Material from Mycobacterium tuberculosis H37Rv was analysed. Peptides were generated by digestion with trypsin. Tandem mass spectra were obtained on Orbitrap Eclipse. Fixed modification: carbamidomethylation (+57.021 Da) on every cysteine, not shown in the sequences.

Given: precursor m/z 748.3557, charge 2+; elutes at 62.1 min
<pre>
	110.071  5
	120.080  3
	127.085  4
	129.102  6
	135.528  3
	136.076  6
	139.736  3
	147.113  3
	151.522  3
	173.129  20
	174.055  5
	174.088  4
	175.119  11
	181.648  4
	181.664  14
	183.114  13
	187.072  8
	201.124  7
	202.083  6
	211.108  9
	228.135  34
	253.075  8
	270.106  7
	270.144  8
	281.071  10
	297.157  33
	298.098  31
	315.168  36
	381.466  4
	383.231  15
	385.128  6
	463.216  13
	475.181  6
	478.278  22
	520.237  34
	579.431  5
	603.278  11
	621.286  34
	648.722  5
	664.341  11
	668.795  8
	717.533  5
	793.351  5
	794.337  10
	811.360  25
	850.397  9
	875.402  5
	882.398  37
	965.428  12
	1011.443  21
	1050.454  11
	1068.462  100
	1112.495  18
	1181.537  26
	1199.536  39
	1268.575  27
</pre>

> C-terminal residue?
K, lysine.

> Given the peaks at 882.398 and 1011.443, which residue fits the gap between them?
The step is 129.045; glutamate (E) has residue mass 129.043 and matches it.

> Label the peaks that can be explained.
129.10: y1-H2O | 147.11: y1 | 173.13: SL-CO internal | 174.09: NS-CO internal | 183.11: SL-H2O internal | 187.07: GE internal | 201.12: SL internal | 202.08: NS internal | 211.11: b2-NH3 | 228.14: b2 | 297.16: b3-H2O | 315.17: b3 | 463.22: y5 | 520.24: y6 | 603.28: y7-H2O | 621.29: y7 | 793.35: y8-H2O | 794.34: y8-NH3 | 811.36: y8 | 882.40: y9 | 1011.44: y10 | 1050.45: y11-H2O | 1068.46: y11 | 1181.54: y12 | 1268.58: y13

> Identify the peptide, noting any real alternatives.
1) LNSLGEAW(kyn)TGGGSDK	fairly high, 90%

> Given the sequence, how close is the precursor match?
The error is +1.2 ppm, given a calculated m/z of 748.3548.

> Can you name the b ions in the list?
b2 and b3.